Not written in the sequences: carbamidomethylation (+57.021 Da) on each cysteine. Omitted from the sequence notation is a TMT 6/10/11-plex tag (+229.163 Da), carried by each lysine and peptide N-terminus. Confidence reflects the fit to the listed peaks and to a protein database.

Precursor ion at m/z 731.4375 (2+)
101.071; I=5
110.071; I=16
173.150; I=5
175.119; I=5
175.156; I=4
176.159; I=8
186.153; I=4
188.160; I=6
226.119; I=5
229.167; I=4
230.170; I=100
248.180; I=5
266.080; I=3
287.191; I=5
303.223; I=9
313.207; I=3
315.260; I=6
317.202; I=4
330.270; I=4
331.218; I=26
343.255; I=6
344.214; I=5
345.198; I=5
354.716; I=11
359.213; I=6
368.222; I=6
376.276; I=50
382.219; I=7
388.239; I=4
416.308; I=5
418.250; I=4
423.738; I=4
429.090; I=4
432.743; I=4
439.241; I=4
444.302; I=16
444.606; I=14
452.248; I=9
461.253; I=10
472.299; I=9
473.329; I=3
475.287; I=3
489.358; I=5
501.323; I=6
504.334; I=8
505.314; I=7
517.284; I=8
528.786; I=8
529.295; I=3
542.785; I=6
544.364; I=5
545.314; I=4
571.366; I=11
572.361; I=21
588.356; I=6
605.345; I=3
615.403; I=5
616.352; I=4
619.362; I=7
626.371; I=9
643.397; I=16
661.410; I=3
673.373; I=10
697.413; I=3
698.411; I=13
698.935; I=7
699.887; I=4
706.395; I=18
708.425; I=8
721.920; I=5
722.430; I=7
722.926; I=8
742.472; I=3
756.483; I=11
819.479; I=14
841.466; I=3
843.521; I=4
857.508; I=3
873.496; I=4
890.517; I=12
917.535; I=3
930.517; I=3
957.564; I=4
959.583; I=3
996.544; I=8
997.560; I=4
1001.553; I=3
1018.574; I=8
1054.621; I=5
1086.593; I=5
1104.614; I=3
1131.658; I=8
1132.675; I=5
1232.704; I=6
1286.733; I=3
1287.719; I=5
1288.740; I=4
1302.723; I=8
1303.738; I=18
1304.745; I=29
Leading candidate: TLQALSNEK [firm, 99%]
Explained intensity: 46% | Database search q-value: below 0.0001 | From protein: Neuronal migration protein doublecortin (Dcx, Q9ESI7) | Precursor neutral mass: 1460.860 Da
Peak assignments: 101.071 imm(Q), 230.170 tag ion, 303.223 a1+, 331.218 b1+, 376.276 y1+, 416.308 a2+, 444.302 b2+, 505.314 y2+, 544.364 a3+, 572.361 b3+, 615.403 a4+, 619.362 y3+, 626.371 b4-NH3+, 643.397 b4+, 706.395 y4+, 722.430 precursor-H2O++, 722.926 precursor-NH3++, 756.483 b5+, 819.479 y5+, 843.521 b6+, 873.496 y6-NH3+, 890.517 y6+, 957.564 b7+, 1001.553 y7-NH3+, 1018.574 y7+, 1086.593 b8+, 1131.658 y8+

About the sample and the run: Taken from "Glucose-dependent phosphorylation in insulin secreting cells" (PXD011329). The sample was sourced from Rattus norvegicus. Digestion: trypsin. Spectra were acquired on LTQ Orbitrap Elite.